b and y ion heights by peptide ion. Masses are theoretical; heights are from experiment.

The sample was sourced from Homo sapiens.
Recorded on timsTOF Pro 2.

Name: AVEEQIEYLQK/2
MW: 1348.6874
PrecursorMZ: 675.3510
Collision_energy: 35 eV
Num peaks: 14
275.171 37 y2
300.155 47 b3
388.255 44 y3
429.198 15 b4
551.319 60 y4
557.257 37 b5
670.341 34 b6
680.361 100 y5
793.445 72 y6
799.383 31 b7
921.504 32 y7
962.447 8 b8
1050.547 23 y8
1179.589 34 y9

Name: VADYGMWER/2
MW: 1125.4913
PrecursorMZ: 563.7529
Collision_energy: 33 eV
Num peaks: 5
490.241 65 y3
678.303 72 y5
841.366 100 y6
956.393 92 y7
1027.430 36 y8

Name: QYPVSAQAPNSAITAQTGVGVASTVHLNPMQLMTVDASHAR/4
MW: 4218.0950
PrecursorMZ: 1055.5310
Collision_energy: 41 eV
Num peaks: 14
389.182 69 b3
470.247 29 y4
488.250 56 b4
656.311 30 y6
774.378 47 b7
845.415 75 b8
856.427 70 y8
1054.522 23 y19^2+
1056.511 100 b10
1168.086 51 y22^2+
1214.580 10 b12
1217.620 55 y23^2+
1296.655 42 y25^2+
1327.664 54 b13